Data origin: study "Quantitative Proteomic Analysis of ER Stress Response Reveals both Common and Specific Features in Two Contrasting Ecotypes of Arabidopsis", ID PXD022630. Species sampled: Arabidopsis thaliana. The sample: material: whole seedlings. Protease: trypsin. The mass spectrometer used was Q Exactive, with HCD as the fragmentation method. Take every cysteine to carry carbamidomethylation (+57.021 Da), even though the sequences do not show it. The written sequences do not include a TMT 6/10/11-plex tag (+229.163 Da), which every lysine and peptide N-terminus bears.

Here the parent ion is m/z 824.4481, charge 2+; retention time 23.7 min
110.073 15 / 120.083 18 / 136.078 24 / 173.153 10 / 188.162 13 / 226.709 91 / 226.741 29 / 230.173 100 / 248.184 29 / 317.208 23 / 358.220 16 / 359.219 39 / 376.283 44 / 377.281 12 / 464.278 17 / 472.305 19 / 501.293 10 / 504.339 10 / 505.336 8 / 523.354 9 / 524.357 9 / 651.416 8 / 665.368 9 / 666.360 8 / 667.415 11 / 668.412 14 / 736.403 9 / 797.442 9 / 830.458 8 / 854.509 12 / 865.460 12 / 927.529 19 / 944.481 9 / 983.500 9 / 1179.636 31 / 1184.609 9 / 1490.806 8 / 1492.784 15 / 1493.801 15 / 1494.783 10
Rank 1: SFPCPYYQK
ID confidence: secure, 99%
Other candidates: n/a
Modified residues: only the fixed ones | Chemical formula: C72[13C]8H116N14[15N]2O19S | Share of listed intensity explained: 39% | Bonds covered: 7 of 8 | Observed mass: 1646.882 Da
Annotation: 120.08 is imm(F) | 136.08 is imm(Y) | 230.17 is intact tag | 317.21 is b1 | 376.28 is y1 | 377.28 is y1 M+1 | 464.28 is b2 | 504.34 is y2 | 666.36 is y8^2 | 667.42 is y3 | 830.46 is y4 | 927.53 is y5 | 1184.61 is y7